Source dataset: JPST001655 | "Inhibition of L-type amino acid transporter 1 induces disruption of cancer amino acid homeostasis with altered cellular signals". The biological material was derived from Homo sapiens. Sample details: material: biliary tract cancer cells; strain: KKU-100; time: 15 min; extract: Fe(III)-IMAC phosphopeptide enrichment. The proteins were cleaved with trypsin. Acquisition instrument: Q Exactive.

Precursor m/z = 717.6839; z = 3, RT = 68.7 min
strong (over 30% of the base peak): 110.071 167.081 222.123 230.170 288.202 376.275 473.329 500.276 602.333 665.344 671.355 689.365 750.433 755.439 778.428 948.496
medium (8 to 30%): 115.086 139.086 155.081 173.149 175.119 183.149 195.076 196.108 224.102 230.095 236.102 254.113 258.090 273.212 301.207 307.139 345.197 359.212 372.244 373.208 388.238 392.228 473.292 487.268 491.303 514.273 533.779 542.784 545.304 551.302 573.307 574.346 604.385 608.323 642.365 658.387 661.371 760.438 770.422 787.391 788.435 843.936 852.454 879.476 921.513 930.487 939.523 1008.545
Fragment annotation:
mz,ion
175.119,y1 +R
288.202,y2 +I
545.304,y5 +AGE
658.387,y6 +L
755.439,y7 +P
939.523,y9 +PS
301.207,b1 +(tmt)-A
372.244,b2 +A
473.292,b3 +T
602.333,b4 +E
689.365,b5 +S
788.435,b6 +V
921.513,y9-H2O
1008.545,y10-H3PO4
671.355,b5-H2O
770.422,b6-H2O
273.212,a1
661.371,a5
760.438,a6
230.170,intact tag
Peptide matches:
1. (tmt)-AATESVPC(cam)S(ph)PSPLAGEIR, probability 80%
2. (tmt)-AATESVPC(cam)SPS(ph)PLAGEIR, probability 15%
Too few site-determining ions to place the modification firmly.
Neutral mass: 2150.030 Da